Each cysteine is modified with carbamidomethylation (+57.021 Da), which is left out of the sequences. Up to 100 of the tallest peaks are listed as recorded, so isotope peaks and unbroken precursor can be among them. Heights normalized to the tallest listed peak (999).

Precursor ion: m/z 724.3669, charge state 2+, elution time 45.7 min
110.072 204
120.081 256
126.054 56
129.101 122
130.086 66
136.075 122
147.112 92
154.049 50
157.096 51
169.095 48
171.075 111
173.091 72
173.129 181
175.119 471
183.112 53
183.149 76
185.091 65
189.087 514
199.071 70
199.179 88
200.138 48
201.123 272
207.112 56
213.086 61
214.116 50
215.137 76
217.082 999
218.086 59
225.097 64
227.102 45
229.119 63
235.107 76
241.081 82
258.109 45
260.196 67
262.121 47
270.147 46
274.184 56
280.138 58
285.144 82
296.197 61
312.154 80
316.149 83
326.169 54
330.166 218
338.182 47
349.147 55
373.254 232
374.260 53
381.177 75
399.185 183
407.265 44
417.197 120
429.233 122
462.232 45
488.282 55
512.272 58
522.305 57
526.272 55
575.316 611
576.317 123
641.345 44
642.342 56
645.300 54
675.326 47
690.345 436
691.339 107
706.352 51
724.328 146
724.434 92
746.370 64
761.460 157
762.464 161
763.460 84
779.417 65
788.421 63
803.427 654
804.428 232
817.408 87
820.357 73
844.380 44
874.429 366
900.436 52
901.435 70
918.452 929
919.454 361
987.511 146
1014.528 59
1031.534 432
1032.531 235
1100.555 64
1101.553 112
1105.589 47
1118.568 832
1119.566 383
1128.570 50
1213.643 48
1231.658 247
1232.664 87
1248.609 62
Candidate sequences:
1. SELSLDLDSDVVR (prob. 99%)
Chemical formula: C60H102N16O25
Calculated monoisotopic mass: 1446.7202 Da
Precursor mass error: -0.7 ppm
Share of listed intensity explained: 67%
Cleavages seen: 11 of 12
Neutral mass: 1446.719 Da
Order not fixed by the main ion series: S1-E2
Marked peaks: {"175.119": "y1+ +R", "274.184": "y2+ +V", "373.254": "y3+ +V", "488.282": "y4+ +D", "575.316": "y5+ +S", "690.345": "y6+ +D", "803.427": "y7+ +L", "918.452": "y8+ +D", "1031.534": "y9+ +L", "1118.568": "y10+ +S", "1231.658": "y11+ +L", "217.082": "b2+ +SE", "330.166": "b3+ +L", "417.197": "b4+ +S", "645.300": "b6+ +LD", "900.436": "y8-H2O+", "901.435": "y8-NH3+", "1100.555": "y10-H2O+", "1101.553": "y10-NH3+", "1213.643": "y11-H2O+", "199.071": "b2-H2O+", "312.154": "b3-H2O+", "399.185": "b4-H2O+", "512.272": "b5-H2O+", "189.087": "a2+", "173.129": "int. LS-CO", "183.112": "int. LS-H2O", "201.123": "int. LS", "229.119": "int. LD", "316.149": "int. SLD", "429.233": "int. LSLD", "218.086": "b2+ isotope", "374.260": "y3+ isotope", "576.317": "y5+ isotope", "804.428": "y7+ isotope", "919.454": "y8+ isotope", "1032.531": "y9+ isotope", "1119.566": "y10+ isotope", "1232.664": "y11+ isotope"}

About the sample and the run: How were the ions fragmented? By HCD. No biological sample was used; the peptides were synthesised.